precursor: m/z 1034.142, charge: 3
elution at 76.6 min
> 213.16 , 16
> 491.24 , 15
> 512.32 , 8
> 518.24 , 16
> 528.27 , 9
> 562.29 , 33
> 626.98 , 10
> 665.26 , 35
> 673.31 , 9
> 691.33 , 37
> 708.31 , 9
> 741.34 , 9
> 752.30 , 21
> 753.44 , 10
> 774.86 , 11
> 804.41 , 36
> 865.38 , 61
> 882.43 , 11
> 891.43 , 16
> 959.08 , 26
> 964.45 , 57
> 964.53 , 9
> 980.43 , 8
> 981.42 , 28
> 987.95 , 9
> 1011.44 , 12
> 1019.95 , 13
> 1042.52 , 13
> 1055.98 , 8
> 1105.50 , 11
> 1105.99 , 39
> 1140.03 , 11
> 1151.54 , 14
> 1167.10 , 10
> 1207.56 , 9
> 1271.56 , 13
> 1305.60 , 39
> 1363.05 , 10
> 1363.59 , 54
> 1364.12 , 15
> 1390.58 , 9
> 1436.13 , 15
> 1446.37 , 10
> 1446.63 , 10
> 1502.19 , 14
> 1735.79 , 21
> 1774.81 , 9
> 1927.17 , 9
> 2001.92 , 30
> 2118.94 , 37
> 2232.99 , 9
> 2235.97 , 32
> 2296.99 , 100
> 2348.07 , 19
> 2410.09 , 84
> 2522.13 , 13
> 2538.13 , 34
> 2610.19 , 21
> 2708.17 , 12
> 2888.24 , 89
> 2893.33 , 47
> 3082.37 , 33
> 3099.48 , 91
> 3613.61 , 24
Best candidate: VLYDAELSQM[+31.9898]QTHVSDTSVVLSM[+15.9949]DNNR - 35%
Observed mass: 3099.404 Da
Annotated peaks: 518.24 y4; 665.26 y5; 752.30 y6; 865.38 y7; 964.45 y8; 1105.50 y19++; 2296.99 y20; 2410.09 y21; 2610.19 y23; 1305.60 y23++; 2888.24 y25; 213.16 b2; 491.24 b4; 562.29 b5; 691.33 b6; 804.41 b7; 891.43 b8; 774.86 b13++; 2522.13 y22-NH3; 2708.17 y24-NH3; 1436.13 y25-NH3++; 673.31 b6-H2O; 2118.94 b19-H2O

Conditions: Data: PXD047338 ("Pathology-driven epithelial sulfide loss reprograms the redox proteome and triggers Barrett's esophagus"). Sample: Homo sapiens. Proteolysis: trypsin. Instrument: timsTOF Pro 2.